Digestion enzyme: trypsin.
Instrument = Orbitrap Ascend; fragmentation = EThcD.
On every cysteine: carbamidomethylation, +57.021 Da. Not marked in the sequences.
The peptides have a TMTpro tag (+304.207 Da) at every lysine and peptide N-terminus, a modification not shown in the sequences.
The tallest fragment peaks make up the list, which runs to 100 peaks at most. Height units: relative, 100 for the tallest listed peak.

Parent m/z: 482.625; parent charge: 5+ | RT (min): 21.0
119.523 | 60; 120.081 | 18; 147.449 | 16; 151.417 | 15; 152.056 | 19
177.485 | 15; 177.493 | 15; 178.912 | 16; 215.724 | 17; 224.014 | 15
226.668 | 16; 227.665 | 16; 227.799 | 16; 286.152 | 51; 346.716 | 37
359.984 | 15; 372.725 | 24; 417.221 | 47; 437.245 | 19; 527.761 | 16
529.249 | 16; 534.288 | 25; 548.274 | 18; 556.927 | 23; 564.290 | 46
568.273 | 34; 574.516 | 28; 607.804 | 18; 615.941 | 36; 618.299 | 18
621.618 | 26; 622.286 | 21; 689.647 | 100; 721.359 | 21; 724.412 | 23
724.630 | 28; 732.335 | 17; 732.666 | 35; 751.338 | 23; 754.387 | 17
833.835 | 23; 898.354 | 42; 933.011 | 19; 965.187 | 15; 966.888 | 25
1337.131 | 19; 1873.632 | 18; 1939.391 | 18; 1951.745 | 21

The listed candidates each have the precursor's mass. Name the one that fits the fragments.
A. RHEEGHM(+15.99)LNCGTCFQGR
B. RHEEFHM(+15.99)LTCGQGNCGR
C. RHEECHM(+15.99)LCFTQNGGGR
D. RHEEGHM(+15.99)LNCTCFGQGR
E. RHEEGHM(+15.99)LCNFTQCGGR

The answer is D.

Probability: 0.99
Labelled peaks: {"689.647": "c14 3+", "417.221": "y4", "564.290": "y5", "898.354": "z15 2+", "615.941": "b12 3+", "732.666": "c15 3+ M+1", "568.273": "c11 3+", "621.618": "c12 3+", "966.888": "z16 2+", "534.288": "c6 2+", "372.725": "c3 2+", "833.835": "z14 2+", "751.338": "c16 3+", "721.359": "c9 2+", "437.245": "c4 2+", "120.081": "immonium F", "607.804": "c7 2+", "548.274": "z5", "732.335": "c15 3+"}